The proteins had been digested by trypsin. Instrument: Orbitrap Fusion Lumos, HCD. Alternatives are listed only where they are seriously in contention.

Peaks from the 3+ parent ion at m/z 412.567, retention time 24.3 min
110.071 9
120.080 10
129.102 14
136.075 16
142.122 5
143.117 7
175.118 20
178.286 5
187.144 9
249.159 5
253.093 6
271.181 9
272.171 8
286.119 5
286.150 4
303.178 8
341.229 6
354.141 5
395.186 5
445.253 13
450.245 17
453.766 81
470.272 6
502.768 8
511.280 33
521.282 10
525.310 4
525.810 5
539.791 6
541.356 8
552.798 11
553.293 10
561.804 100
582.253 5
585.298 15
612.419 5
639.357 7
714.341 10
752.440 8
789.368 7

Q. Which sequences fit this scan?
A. ITDHLDRLPR
Confidence: 0.99
Runners-up: -

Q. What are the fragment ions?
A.
561.804,y(9)^2
453.766,y(7)^2
511.280,y(8)^2
175.118,y(1)
445.253,y(7)-17^2
552.798,y(9)-18^2
553.293,y(9)-17^2
110.071,imm(H)
187.144,a(2)
271.181,y(4)^2
541.356,y(4)
502.768,y(8)-17^2
752.440,y(6)-17
272.171,y(2)
639.357,y(5)-17
253.093,int DH
354.141,int TDH

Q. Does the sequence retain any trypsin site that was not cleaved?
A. The sequence shows 1: after R7.

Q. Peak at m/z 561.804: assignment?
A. The peak at m/z 561.804 comes from y(9)^2, that is, the last 9 residues (TDHLDRLPR), charge 2+.